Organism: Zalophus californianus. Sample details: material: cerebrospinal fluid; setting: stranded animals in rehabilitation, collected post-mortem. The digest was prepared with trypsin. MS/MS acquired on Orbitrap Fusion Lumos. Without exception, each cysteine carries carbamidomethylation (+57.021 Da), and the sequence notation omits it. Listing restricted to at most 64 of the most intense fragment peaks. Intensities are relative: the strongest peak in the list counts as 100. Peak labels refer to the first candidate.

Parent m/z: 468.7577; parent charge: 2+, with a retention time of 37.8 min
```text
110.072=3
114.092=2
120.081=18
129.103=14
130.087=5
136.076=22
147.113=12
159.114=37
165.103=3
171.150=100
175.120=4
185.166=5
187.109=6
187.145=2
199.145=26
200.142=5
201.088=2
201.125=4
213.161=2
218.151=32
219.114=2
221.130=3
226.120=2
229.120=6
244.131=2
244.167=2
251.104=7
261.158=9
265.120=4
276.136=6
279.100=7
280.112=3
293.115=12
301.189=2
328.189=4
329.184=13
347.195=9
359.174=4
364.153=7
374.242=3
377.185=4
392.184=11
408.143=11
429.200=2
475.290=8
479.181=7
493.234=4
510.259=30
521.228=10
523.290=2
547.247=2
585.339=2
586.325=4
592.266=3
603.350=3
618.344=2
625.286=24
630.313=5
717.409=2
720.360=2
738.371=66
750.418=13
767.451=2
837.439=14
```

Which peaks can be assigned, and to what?
147.113 is y1 +K, 218.151 is y2 +A, 347.195 is y3 +E, 510.259 is y4 +Y, 625.286 is y5 +D, 738.371 is y6 +L, 837.439 is y7 +V, 199.145 is b2 +VV, 129.103 is y1-H2O, 130.087 is y1-NH3, 200.142 is y2-H2O, 201.125 is y2-NH3, 329.184 is y3-H2O, 493.234 is y4-NH3, 720.360 is y6-H2O, 171.150 is a2, 185.166 is int. VL-CO, 201.088 is int. EA, 213.161 is int. VL, 229.120 is int. LD, 251.104 is int. DY-CO, 265.120 is int. YE-CO, 279.100 is int. DY, 293.115 is int. YE, 328.189 is int. VLD, 364.153 is int. YEA, 392.184 is int. LDY, 408.143 is int. DYE, 479.181 is int. DYEA, 521.228 is int. LDYE, 136.076 is imm(Y)

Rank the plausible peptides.
VVLDYEAK, confident, 99%
Probably mixed in: SVFQTINK, charge 2, m/z 468.76; its peaks: 187.109 is b2, 261.158 is y2, 374.242 is y3, 475.290 is y4, 603.350 is y5, 750.418 is y6